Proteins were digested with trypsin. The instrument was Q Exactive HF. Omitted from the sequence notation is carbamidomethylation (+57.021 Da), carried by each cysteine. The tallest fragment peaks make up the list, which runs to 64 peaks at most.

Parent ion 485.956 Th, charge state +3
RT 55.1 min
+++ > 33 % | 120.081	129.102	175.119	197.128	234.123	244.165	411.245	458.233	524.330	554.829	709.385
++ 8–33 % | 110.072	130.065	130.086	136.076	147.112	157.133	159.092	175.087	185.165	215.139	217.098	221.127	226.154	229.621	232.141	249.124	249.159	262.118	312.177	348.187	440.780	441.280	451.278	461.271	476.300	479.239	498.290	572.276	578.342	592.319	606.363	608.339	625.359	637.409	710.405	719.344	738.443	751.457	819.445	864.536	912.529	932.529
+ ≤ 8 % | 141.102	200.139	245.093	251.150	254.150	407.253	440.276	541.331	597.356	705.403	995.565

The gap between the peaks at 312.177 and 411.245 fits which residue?
The two peaks differ by 99.068; this matches valine (V), residue mass 99.068.

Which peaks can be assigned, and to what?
{"y1": 175.119, "y2": 312.177, "y3": 411.245, "y4": 524.330, "y5": 637.409, "y6": 751.457, "y7": 864.536, "b4": 479.239, "b5": 592.319, "b6": 705.403, "b7": 819.445, "b8": 932.529, "a2": 200.139, "imm H": 110.072}

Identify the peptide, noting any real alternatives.
LNNHILNILVHR
Conf.: almost certain, 99%
Another precursor seems to contribute: NFTFLNSK, 2+, precursor 485.75. Ions: y1 147.112, b2 262.118, y3 348.187, y4 461.271, y5 608.339, y6 709.385